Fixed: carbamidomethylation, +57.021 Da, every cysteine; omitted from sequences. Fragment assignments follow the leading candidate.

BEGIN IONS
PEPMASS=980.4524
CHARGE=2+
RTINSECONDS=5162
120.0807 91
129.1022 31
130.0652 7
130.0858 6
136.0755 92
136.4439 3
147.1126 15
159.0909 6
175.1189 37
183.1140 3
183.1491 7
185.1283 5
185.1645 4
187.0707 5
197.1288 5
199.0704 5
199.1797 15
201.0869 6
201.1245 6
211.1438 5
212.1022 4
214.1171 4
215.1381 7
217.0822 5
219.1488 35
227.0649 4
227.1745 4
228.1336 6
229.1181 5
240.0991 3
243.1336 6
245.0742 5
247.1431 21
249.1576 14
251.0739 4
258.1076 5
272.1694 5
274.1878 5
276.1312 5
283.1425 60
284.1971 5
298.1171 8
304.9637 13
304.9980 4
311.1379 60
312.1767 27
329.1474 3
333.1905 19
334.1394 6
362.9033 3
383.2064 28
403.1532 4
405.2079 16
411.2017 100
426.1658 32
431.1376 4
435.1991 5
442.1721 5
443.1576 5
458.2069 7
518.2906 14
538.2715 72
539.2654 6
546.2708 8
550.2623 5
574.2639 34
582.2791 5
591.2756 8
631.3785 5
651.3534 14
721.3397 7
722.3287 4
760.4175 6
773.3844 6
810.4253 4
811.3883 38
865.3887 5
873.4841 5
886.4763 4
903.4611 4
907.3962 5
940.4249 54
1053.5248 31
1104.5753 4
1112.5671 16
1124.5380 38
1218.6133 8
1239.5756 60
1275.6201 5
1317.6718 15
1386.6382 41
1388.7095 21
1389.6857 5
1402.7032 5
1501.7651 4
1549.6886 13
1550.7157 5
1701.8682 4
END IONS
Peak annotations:
411.2017,b3
136.0755,immonium Y
120.0807,immonium F
538.2715,y4
1239.5756,y10
940.4249,y7
1386.6382,y11
811.3883,y6
1124.5380,y9
175.1189,y1
574.2639,b4
426.1658,YFD internal
1053.5248,y8
383.2064,a3
312.1767,y2
651.3534,y5
1549.6886,y12
546.2708,a4
298.1171,b2
183.1491,LP-CO internal
721.3397,b5
215.1381,LE-CO internal
243.1336,LE internal
334.1394,FDA internal
159.0909,immonium W
187.0707,DA internal
185.1283,AL internal
211.1438,LP internal
907.3962,b7
Proposed peptides:
- (-17.03)-QWLYFDALECLPEHR [0.99]
Elemental formula: C91H126N22O25S
Error: -4.2 ppm
Intensity explained: 58%
Bonds covered: 12 of 14
Taxon: Mus musculus
Residues the ladder does not order: Q1-W2, P12-E13
Another precursor seems to contribute: FYFVGDEDLLEIIGNSK (2+, m/z 979.99): y1 147.1126, b2 311.1379, y4 405.2079, b3 458.2069, y5 518.2906, y6 631.3785, y7 760.4175, y13 1402.7032, y14 1501.7651

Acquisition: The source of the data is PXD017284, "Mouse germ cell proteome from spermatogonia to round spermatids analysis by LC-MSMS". Biological source: Mus musculus. Sample conditions: material: male germ cells; fraction: fraction 3. Digestion of the proteins employed trypsin. Fragmentation: HCD; instrument: Q Exactive HF.